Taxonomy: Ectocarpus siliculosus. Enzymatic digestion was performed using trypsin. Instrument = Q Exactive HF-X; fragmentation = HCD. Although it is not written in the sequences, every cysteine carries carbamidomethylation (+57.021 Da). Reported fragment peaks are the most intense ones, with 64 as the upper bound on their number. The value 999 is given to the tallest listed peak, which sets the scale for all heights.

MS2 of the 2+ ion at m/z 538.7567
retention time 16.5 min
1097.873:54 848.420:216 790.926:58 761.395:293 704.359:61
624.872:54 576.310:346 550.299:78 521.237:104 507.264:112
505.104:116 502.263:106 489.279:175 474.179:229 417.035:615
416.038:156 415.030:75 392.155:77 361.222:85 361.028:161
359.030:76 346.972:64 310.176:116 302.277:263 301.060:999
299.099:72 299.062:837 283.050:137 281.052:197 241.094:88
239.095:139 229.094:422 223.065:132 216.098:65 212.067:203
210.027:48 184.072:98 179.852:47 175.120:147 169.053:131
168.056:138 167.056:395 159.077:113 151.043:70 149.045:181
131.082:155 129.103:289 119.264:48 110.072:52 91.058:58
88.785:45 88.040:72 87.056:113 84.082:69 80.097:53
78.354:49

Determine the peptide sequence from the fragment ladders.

The precursor has m/z 538.7567 and charge 2+, which gives a neutral mass of 1075.499 Da.

y series, read from the C-terminus, beginning at water plus a proton (19.018):
y1 175.120: +156.102 = R
y3 361.222: +186.102 = maybe S + V; order not shown
y? 489.279: +128.057 = maybe Q, or A + G; order not shown
y? 576.310: +87.031 = S
y? 704.359: +128.049 = Q
y? 761.395: +57.036 = G
y? 848.420: +87.025 = S
Gap between the last y ion and the whole peptide (MH+): 228.09 = maybe M + P, or N + N; order not shown

Reading, N- to C-terminus: {228.09}SGQS{128.057}{186.102}R (unresolved stretches are given as masses).

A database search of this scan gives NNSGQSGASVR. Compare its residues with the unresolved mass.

NN weighs 228.086, for the gap of 228.09.
GA weighs 128.059, for the gap of 128.057.
SV weighs 186.100, for the gap of 186.102.
The whole peptide comes to 1075.501 Da, against 1075.499 measured.

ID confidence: high, 99%
Marked peaks:
175.120: y1+
361.222: y3+
489.279: y5+
576.310: y6+
704.359: y7+
761.395: y8+
848.420: y9+
229.094: b2+
212.067: b2-NH3+
299.099: b3-NH3+
87.056: a1+
216.098: internal SGA